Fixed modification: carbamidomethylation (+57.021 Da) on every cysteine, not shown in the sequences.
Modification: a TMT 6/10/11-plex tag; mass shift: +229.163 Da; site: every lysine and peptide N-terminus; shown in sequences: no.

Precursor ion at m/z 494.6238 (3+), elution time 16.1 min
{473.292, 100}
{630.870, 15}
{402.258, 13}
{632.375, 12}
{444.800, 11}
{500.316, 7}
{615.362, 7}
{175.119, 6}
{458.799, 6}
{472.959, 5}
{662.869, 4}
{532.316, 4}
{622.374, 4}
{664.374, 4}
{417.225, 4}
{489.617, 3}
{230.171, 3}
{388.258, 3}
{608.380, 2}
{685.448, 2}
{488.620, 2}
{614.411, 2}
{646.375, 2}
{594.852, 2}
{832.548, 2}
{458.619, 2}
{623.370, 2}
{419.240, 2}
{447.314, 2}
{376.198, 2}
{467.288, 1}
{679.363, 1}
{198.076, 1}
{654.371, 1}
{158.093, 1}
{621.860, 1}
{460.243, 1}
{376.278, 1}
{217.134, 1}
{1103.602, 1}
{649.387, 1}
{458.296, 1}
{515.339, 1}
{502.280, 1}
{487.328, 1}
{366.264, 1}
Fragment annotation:
175.119	y1 +R
419.240	y3 +PF
679.363	y5 +IM[Oxidation]
402.258	b3++ +TKD
458.799	b4++ +I
532.316	b5++ +M[Oxidation]
654.371	b7++ +PF
158.093	y1-NH3
502.280	y4-CH4SO
615.362	y5-CH4SO
473.292	prec-CH4SO+++
488.620	prec-H2O+++
230.171	intact tag
Suggested sequence: TKDIM[Oxidation]PFR, probability 0.90
Monoisotopic mass: 1480.8478 Da
Precursor mass error: +1.2 ppm
Share of listed intensity explained: 59%
Cleavages seen: 4 of 7
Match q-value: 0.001
Protein's organism: Chlamydomonas reinhardtii
Measured neutral mass: 1480.850 Da

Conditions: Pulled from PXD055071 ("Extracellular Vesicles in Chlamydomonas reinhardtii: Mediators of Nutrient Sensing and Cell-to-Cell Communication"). The sample was prepared from Chlamydomonas reinhardtii. Protein cleavage by trypsin. MS2 spectra: HCD, acquired on Orbitrap Fusion.